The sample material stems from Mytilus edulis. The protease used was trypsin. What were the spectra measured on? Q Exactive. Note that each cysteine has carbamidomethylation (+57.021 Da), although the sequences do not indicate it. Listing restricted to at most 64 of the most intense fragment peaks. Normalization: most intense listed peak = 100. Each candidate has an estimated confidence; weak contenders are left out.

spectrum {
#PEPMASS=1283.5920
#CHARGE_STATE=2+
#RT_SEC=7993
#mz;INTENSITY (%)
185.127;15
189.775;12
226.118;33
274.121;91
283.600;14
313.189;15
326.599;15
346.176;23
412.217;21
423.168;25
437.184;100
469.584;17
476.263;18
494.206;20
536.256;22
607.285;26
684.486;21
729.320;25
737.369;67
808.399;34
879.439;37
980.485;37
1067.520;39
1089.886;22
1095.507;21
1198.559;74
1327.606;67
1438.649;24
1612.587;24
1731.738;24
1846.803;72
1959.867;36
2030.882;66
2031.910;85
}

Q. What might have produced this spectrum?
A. LCYVALDFEQEMSTAASSSSLEK, secure

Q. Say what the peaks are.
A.
- 185.127: internal AL
- 274.121: b2+
- 423.168: internal CYV
- 437.184: b3+
- 476.263: y4+
- 494.206: internal CYVA
- 536.256: b4+
- 607.285: b5+
- 737.369: y7+
- 808.399: y8+
- 879.439: y9+
- 980.485: y10+
- 1067.520: y11+
- 1198.559: y12+
- 1327.606: y13+
- 1438.649: y14-NH3+
- 1846.803: y17+
- 1959.867: y18+
- 2030.882: y19+

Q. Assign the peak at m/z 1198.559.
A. That peak, m/z 1198.559, is y12+: the last 12 residues (MSTAASSSSLEK), charge 1+.